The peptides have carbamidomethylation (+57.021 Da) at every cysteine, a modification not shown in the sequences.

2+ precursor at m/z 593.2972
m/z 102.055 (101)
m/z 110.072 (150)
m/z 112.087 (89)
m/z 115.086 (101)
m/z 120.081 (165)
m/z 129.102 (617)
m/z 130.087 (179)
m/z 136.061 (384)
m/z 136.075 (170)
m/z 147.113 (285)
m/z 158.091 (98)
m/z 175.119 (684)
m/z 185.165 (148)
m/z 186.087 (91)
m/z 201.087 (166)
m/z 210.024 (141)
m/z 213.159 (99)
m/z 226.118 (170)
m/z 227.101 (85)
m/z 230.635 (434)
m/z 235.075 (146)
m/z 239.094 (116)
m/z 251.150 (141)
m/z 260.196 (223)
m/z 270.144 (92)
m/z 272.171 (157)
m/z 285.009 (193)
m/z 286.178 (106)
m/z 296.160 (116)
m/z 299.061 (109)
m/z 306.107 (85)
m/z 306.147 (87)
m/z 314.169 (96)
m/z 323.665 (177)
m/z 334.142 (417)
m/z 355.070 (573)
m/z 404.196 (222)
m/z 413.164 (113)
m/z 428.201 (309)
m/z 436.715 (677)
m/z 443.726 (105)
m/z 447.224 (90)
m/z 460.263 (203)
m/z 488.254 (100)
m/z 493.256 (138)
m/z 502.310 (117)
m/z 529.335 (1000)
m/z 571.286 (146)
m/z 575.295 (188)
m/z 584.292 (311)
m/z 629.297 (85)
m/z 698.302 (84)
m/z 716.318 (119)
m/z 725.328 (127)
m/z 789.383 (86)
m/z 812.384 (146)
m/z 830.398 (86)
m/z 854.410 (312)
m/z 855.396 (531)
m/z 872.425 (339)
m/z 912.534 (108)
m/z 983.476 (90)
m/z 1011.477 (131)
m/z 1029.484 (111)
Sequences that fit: {"(+27.99)-ATLPEADRER": "about even", "AT(+27.99)LPEADRER": "less likely"}
From protein: Alpha-actinin-3 (Actn3, O88990) | Position in protein: 569-578 | Neutral mass: 1184.580 Da
Identified fragments for the leading candidate:
m/z 102.055 (101) Imm-E
m/z 110.072 (150) n/a
m/z 112.087 (89) Imm-R-NH3
m/z 115.086 (101) n/a
m/z 120.081 (165) n/a
m/z 129.102 (617) n/a
m/z 130.087 (179) n/a
m/z 136.061 (384) n/a
m/z 136.075 (170) n/a
m/z 147.113 (285) n/a
m/z 158.091 (98) y1-NH3
m/z 175.119 (684) y1
m/z 185.165 (148) n/a
m/z 186.087 (91) n/a
m/z 201.087 (166) b2
m/z 210.024 (141) n/a
m/z 213.159 (99) n/a
m/z 226.118 (170) n/a
m/z 227.101 (85) n/a
m/z 230.635 (434) n/a
m/z 235.075 (146) n/a
m/z 239.094 (116) n/a
m/z 251.150 (141) n/a
m/z 260.196 (223) n/a
m/z 270.144 (92) n/a
m/z 272.171 (157) n/a
m/z 285.009 (193) n/a
m/z 286.178 (106) a3
m/z 296.160 (116) b3-H2O
m/z 299.061 (109) n/a
m/z 306.107 (85) n/a
m/z 306.147 (87) n/a
m/z 314.169 (96) b3
m/z 323.665 (177) y5(2+)
m/z 334.142 (417) n/a
m/z 355.070 (573) n/a
m/z 404.196 (222) n/a
m/z 413.164 (113) int. PEAD
m/z 428.201 (309) y7-NH3(2+)
m/z 436.715 (677) y7(2+)
m/z 443.726 (105) n/a
m/z 447.224 (90) n/a
m/z 460.263 (203) y3
m/z 488.254 (100) n/a
m/z 493.256 (138) y8(2+)
m/z 502.310 (117) n/a
m/z 529.335 (1000) n/a
m/z 571.286 (146) n/a
m/z 575.295 (188) y4
m/z 584.292 (311) prec-H2O(2+)
m/z 629.297 (85) y5-NH3
m/z 698.302 (84) n/a
m/z 716.318 (119) n/a
m/z 725.328 (127) n/a
m/z 789.383 (86) n/a
m/z 812.384 (146) n/a
m/z 830.398 (86) n/a
m/z 854.410 (312) y7-H2O
m/z 855.396 (531) y7-NH3
m/z 872.425 (339) y7
m/z 912.534 (108) n/a
m/z 983.476 (90) a9
m/z 1011.477 (131) b9
m/z 1029.484 (111) n/a

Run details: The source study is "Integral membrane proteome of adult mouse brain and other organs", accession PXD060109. Organism of origin: Mus musculus. Recorded for this sample: genotype: wild type; material: skeletal muscle; extract: integral membrane fraction (carbonate-extracted); time: adult. The proteins had been digested by trypsin.